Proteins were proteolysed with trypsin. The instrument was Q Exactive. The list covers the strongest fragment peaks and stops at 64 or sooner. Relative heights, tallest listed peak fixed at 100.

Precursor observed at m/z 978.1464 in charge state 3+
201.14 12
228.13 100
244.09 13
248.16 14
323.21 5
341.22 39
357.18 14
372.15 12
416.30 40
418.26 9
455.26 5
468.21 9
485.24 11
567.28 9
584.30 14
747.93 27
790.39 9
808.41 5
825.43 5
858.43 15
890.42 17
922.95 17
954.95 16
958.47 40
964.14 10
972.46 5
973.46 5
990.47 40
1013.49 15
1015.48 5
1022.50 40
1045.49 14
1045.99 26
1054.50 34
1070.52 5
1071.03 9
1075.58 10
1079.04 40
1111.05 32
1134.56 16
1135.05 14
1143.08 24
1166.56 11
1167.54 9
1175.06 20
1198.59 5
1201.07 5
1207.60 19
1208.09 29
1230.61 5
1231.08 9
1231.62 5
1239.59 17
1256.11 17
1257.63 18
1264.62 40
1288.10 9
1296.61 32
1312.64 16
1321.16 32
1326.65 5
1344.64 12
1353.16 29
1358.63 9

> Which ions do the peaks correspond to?
416.30 y3+ +RLK | 1075.58 y9+ | 790.39 y13++ | 890.42 y15++ +AE | 954.95 y16++ +E | 990.47 y17++ +A | 1054.50 y18++ +Q | 1111.05 y19++ +L | 1175.06 y20++ +Q | 1239.59 y21++ +E | 1296.61 y22++ +N | 1353.16 y23++ +L | 228.13 b2+ +NI | 341.22 b3+ +L | 455.26 b4+ +N | 584.30 b5+ +E | 825.43 b7+ +QL | 858.43 y15-CH4SO++ | 922.95 y16-CH4SO++ | 958.47 y17-CH4SO++ | 1022.50 y18-CH4SO++ | 1045.49 y18-H2O++ | 1045.99 y18-NH3++ | 1079.04 y19-CH4SO++ | 1166.56 y20-NH3++ | 1231.08 y21-NH3++ | 1264.62 y22-CH4SO++ | 1288.10 y22-NH3++ | 1321.16 y23-CH4SO++ | 1344.64 y23-NH3++ | 323.21 b3-H2O+ | 567.28 b5-NH3+ | 808.41 b7-NH3+ | 1207.60 b11-NH3+ | 972.46 parent-NH3+++ | 244.09 int(NE) | 357.18 int(LNE) | 372.15 int(NEQ) | 485.24 int(LNEQ)

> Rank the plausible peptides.
NILNEQLQAEAEM[+15.9949]VEEARETSDRLK
How sure: 0.99

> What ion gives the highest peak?
The annotation at m/z 228.13 is b2+, which stands for the first 2 residues (NI), charge 1+.

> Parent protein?
Myosin motor domain-containing protein (DPMN_026642, A0A9D4RDQ0), residues 783 to 807.

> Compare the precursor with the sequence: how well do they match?
m/z calculated: 978.1487. Resulting error: -2.4 ppm.

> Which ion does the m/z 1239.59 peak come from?
The peak at m/z 1239.59 is assigned to y21++, which represents the last 21 residues (EQLQAEAEMVEEARETSDRLK), charge 2+.